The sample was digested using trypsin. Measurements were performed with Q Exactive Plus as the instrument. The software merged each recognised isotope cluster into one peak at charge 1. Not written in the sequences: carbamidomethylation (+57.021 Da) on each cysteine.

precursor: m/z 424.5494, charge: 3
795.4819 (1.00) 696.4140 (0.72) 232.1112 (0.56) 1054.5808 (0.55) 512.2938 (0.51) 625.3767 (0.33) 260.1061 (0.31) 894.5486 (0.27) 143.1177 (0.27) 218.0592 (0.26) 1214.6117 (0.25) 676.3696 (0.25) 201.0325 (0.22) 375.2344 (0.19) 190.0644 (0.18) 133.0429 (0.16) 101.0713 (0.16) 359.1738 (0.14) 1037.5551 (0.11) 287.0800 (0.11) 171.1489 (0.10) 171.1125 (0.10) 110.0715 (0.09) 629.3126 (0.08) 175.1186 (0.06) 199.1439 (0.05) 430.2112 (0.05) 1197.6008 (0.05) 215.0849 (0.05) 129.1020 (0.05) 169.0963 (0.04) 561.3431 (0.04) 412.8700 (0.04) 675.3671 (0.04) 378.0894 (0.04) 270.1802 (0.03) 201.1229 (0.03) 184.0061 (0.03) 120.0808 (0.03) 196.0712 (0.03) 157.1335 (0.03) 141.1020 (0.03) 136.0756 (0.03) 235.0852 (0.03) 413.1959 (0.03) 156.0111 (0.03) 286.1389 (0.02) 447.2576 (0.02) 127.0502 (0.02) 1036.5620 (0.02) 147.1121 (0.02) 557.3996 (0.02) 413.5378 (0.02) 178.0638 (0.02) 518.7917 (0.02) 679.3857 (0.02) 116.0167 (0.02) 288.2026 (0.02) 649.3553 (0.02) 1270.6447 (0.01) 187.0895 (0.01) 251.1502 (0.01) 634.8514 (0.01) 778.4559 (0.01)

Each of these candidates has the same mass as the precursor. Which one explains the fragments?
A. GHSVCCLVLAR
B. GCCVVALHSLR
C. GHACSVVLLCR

B.

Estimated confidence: very high, 99%
Fragment ions: y7 at 795.4819, y6 at 696.4140, internal CV-CO at 232.1112, y9 at 1054.5808, y4 at 512.2938, y5 at 625.3767, internal CV at 260.1061, y8 at 894.5486, internal VA-CO at 143.1177, b2 at 218.0592, y10 at 1214.6117, y3 at 375.2344, a2 at 190.0644, Imm-C(cam) at 133.0429, internal CVV at 359.1738, y9-NH3 at 1037.5551, internal VV-CO at 171.1489, internal VA at 171.1125, Imm-H at 110.0715, y1 at 175.1186, internal VV at 199.1439, internal CVVA at 430.2112, b3 at 378.0894, internal VVA at 270.1802, internal SL at 201.1229, y9-H2O at 1036.5620, y9-H2O(2+) at 518.7917, y6-NH3 at 679.3857, y2 at 288.2026, internal LH at 251.1502, y7-NH3 at 778.4559